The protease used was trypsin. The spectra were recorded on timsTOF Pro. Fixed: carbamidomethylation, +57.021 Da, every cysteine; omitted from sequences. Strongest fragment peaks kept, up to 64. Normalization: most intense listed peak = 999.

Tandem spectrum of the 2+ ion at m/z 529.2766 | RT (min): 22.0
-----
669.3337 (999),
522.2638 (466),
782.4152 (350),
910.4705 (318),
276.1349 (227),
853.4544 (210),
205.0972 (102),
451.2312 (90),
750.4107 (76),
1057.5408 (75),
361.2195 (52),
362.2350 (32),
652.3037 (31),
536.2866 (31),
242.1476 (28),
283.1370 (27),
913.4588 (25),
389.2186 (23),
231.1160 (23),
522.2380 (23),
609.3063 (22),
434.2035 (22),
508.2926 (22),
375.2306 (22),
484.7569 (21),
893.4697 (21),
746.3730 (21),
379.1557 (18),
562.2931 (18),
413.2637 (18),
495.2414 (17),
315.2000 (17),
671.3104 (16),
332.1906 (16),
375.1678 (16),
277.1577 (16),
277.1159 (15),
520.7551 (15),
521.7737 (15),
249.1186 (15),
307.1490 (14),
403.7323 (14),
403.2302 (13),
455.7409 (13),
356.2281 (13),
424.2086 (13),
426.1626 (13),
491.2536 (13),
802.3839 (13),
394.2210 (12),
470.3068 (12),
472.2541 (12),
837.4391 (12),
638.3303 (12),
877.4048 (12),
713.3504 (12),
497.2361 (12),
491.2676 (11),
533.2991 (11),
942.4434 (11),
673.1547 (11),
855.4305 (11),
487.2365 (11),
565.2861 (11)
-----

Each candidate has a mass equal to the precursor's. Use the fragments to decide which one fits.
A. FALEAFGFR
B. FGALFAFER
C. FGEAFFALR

B fits best. Matched ions (b and y): 3 for A, 11 for B and 4 for C.

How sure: 0.99
Identified fragments: 451.2312 = y3; 522.2638 = y4; 669.3337 = y5; 782.4152 = y6; 853.4544 = y7; 910.4705 = y8; 455.7409 = y8 2+; 205.0972 = b2; 276.1349 = b3; 389.2186 = b4; 536.2866 = b5; 434.2035 = y3-NH3; 652.3037 = y5-NH3; 361.2195 = a4; 508.2926 = a5; 520.7551 = precursor-NH3 2+; 1057.5408 = precursor; 242.1476 = internal GAL; 277.1159 = internal FE; 403.2302 = internal ALFA